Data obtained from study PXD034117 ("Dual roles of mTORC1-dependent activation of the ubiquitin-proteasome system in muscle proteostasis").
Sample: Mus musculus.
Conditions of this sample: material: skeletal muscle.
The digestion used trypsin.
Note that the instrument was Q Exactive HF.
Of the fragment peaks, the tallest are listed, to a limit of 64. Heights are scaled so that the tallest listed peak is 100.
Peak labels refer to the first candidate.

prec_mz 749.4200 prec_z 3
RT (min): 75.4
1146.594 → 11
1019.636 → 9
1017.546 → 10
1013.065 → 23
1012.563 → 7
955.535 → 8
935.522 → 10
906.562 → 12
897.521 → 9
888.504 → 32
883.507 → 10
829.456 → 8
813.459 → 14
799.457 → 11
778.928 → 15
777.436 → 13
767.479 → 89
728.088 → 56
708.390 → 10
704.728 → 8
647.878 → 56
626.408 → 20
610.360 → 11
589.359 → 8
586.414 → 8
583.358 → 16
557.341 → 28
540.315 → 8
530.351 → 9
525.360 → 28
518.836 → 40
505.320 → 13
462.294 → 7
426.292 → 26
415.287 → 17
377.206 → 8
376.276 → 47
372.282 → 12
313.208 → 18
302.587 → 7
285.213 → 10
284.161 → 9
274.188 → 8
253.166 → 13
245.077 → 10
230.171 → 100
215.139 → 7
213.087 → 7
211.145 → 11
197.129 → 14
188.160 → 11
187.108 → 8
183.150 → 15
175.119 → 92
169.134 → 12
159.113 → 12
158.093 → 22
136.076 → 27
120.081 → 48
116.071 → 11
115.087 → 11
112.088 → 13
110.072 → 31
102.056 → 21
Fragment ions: 175.119 = y1 +R, 274.188 = y2 +V, 557.341 = y5 +PVS, 767.479 = y7 +PL, 462.294 = y8²⁺ +R, 518.836 = y9²⁺ +L, 583.358 = y10²⁺ +E, 647.878 = y11²⁺ +E, 778.928 = y13²⁺ +FD, 829.456 = y14²⁺ +T, 935.522 = y16²⁺ +LV, 377.206 = b1 +[TMT6plex]-M[Oxidation], 589.359 = b3 +LV, 158.093 = y1-NH3, 540.315 = y5-NH3, 1019.636 = y9-NH3, 426.292 = b2-CH4SO, 525.360 = b3-CH4SO, 626.408 = b4-CH4SO, 888.504 = b6-CH4SO, 1017.546 = b7-CH4SO, 1146.594 = b8-CH4SO, 728.088 = p-CH4SO³⁺, 284.161 = PVS internal, 102.056 = E immonium, 112.088 = R-NH3 immonium, 120.081 = F immonium, 230.171 = tag ion
Sequence: [TMT6plex]-M[Oxidation]LVTFDEELRPLPVSVR, secure
Mods: a TMT 6/10/11-plex tag on the N-terminus and oxidation on M1
Elemental formula: C98[13C]4H169N24[15N]O29S
Theoretical neutral mass: 2245.2343 Da
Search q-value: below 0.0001
From protein: 26S proteasome non-ATPase regulatory subunit 2 (Psmd2, Q8VDM4)
Protein's organism: Mus musculus
Observed mass: 2245.238 Da